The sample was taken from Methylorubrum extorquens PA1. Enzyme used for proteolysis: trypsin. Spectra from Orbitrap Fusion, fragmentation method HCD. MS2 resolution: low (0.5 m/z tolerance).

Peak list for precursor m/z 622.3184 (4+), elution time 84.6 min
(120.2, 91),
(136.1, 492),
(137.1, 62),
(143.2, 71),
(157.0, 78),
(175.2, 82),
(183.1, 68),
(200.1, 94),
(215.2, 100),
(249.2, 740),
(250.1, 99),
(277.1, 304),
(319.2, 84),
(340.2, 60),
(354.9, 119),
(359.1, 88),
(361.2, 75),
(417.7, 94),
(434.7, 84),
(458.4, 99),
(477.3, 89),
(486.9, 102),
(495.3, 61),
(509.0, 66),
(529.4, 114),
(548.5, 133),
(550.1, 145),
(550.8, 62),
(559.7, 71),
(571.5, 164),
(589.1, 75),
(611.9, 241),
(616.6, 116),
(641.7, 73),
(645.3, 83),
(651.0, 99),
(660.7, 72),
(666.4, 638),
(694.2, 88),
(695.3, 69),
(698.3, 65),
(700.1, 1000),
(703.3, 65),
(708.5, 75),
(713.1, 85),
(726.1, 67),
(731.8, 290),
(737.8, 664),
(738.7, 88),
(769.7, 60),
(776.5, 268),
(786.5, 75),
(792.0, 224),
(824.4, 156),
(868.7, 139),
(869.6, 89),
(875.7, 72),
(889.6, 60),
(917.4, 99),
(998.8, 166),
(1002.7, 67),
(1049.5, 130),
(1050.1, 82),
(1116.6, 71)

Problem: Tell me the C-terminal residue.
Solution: That is arginine (R).

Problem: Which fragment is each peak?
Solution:
175.2 → y(1) +R
359.1 → y(3) +LA
458.4 → y(4) +V
571.5 → y(5) +L
708.5 → y(6) +H
354.9 → y(6)(2+)
868.7 → y(7) +C[+57.0215]
548.5 → y(9)(2+) +NI
641.7 → y(11)(2+) +AD
698.3 → y(12)(2+) +L
824.4 → y(14)(2+) +HD
917.4 → y(16)(2+) +GE
611.9 → y(16)(3+)
998.8 → y(17)(2+) +Y
666.4 → y(17)(3+)
1049.5 → y(18)(2+) +T
700.1 → y(18)(3+)
737.8 → y(19)(3+) +I
792.0 → y(20)(3+) +Y
277.1 → b(2) +IY
249.2 → a(2)
136.1 → immonium Y
869.6 → y(7)+i

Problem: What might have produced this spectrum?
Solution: IYITYGEHDLADNIC[+57.0215]HLVLAR [0.99]

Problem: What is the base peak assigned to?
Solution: Assignment for m/z 700.1: y(18)(3+), i.e. the last 18 residues (TYGEHDLADNICHLVLAR), charge 3+.

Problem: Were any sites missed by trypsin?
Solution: The peptide contains none.